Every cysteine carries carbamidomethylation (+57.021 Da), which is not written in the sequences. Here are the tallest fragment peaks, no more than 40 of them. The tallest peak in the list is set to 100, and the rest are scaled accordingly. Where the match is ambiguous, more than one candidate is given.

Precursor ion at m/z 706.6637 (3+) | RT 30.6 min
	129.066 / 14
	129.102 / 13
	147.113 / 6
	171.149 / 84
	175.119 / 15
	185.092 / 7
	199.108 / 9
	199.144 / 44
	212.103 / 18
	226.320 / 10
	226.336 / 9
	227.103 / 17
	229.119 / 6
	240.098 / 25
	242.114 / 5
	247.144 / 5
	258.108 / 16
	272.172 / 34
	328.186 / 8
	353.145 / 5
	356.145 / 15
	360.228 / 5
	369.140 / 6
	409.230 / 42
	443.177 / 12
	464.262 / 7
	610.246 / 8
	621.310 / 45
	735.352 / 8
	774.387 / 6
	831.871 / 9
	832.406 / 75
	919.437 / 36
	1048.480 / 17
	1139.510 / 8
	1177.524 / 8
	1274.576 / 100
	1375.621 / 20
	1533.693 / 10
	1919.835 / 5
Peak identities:
m/z 171.15: a2
m/z 175.12: y1
m/z 185.09: internal SP
m/z 199.11: internal TP
m/z 199.14: b2
m/z 212.10: internal PN
m/z 227.10: internal PE
m/z 229.12: internal VE
m/z 240.10: internal EQ-H2O
m/z 258.11: internal EQ
m/z 272.17: y2
m/z 328.19: b3
m/z 356.15: internal PEE
m/z 409.23: y3
m/z 443.18: internal PEES
m/z 621.31: y5
m/z 735.35: y6
m/z 831.87: y15++
m/z 832.41: y7
m/z 919.44: y8
m/z 1048.48: y9
m/z 1177.52: y10
m/z 1274.58: y11
m/z 1375.62: y12
m/z 1533.69: y14
m/z 1919.84: y17
Leading candidate: VVEQEGTTPEESPNPDHPR
Reliability: 99%
Chemical formula: C88H136N26O35
Species: Rattus norvegicus
Neutral mass: 2116.969 Da

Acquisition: The biological source of the sample is Rattus norvegicus. The sample: strain: Brown Norway; material: visual cortex. Protease: trypsin. Tandem mass spectra were obtained on Orbitrap Exploris 480.